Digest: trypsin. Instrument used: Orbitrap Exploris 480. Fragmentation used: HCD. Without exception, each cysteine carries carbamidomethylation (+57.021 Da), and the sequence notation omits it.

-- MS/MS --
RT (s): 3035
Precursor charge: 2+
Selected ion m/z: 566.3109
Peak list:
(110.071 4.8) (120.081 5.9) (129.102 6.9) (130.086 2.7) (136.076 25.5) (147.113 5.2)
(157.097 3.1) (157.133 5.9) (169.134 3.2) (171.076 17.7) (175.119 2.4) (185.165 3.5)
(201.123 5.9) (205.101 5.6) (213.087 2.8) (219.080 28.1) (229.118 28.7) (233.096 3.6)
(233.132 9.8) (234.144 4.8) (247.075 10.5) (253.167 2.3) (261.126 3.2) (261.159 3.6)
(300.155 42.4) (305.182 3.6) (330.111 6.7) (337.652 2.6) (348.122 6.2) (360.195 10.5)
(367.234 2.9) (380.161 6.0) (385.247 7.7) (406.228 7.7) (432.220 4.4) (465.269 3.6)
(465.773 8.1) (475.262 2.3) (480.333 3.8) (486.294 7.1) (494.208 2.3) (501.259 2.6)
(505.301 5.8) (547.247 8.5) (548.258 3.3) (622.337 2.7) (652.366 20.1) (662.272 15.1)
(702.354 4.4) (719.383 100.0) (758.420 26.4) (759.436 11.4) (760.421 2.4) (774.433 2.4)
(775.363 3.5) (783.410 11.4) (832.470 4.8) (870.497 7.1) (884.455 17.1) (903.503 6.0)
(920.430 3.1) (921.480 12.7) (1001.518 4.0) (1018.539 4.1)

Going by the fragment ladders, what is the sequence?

The precursor ion at m/z 566.3109 carries charge 2+, so its neutral mass is 1130.607 Da.

Stepping through the y ions from the C-terminus, beginning from water plus a proton (19.018):
y1 175.119: +156.101 = R
y? 475.262: +300.143 = unidentified residues
y? 622.337: +147.075 = F
y? 719.383: +97.046 = P
y? 832.470: +113.087 = L/I
y? 903.503: +71.033 = A
y? 1018.539: +115.036 = D
Step from the final y ion to the whole peptide (MH+): 113.08 = L/I

b series (read from the N-terminus; start 1.007, a proton):
b2 229.118: +228.111 = a gap, perhaps D + L/I, or E + V, or M + P
b3 300.155: +71.037 = A

Putting the steps together: LDALPF[gap 300.143]R. This is not a full sequence. Mass does not tell L from I, so L stands for either.

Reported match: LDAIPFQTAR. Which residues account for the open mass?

300.143 Da is QTA, whose residues add up to 300.143.
The whole peptide comes to 1130.608 Da, against 1130.607 measured.

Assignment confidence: 0.99
Assigned peaks: 719.383 y6, 300.155 b3, 229.118 b2, 360.195 y6++, 903.503 y8, 201.123 a2, 120.081 immonium F, 832.470 y7, 702.354 y6-NH3, 1018.539 y9, 622.337 y5, 501.259 y9-NH3++, 175.119 y1, 475.262 y4
Further peaks fit a co-eluting peptide: DMTMFVTASK/2 at m/z 565.76, with 147.113 y1, 234.144 y2, 247.075 b2, 305.182 y3, 348.122 b3, 406.228 y4, 505.301 y5, 652.366 y6, 783.410 y7, 884.455 y8